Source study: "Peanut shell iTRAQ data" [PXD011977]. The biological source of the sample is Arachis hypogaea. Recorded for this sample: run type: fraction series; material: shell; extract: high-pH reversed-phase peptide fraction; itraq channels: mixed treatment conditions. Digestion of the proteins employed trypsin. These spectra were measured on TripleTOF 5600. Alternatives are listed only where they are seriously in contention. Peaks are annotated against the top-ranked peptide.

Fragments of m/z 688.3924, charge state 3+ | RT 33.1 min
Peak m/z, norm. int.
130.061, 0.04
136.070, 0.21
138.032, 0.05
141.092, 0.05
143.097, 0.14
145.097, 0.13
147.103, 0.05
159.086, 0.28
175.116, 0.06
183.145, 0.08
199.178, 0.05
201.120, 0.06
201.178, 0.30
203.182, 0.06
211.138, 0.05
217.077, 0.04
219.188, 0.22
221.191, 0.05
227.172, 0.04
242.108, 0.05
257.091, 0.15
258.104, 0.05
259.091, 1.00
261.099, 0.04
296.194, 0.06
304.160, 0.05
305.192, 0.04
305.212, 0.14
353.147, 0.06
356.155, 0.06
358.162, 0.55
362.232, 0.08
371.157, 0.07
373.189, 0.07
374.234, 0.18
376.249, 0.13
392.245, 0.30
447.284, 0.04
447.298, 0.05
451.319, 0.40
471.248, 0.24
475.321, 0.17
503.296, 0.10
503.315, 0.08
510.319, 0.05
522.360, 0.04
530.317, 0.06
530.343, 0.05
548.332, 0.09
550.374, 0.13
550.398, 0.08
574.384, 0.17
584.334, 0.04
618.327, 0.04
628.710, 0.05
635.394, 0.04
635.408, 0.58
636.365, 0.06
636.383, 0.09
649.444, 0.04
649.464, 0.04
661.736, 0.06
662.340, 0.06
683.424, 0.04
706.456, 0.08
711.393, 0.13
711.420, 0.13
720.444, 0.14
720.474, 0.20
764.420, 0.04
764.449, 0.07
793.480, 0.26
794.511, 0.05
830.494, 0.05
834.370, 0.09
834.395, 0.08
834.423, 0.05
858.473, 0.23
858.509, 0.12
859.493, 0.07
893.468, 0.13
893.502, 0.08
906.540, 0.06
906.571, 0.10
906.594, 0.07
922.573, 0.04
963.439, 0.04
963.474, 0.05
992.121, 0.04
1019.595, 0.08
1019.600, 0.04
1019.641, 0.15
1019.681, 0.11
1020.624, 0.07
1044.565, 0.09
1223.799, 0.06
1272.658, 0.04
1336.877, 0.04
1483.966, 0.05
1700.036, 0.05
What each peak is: 451.319: y1+ +K[iTRAQ8plex], 649.464: y3+ +VV, 1019.600: y7+, 376.249: b1+ +[iTRAQ8plex]-A, 447.284: b2+ +A, 548.332: b3+ +T, 711.393: b4+ +Y, 858.473: b5+ +F, 1044.565: b6+ +W, 530.317: b3-H2O+, 305.212: whole tag
Assignment: [iTRAQ8plex]-AATYFWPGSEVVK[iTRAQ8plex] (90%)
PTMs: an iTRAQ 8-plex tag on the N-terminus and an iTRAQ 8-plex tag on K13 | Elemental formula: C84[13C]14H147N21[15N]2O25 | Calculated monoisotopic mass: 2062.1349 Da | Precursor mass error: +9.9 ppm | Intensity explained: 13% | Cleavages seen: 8 of 12 | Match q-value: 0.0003 | Observed mass: 2062.155 Da | Order taken from the database: P7-E10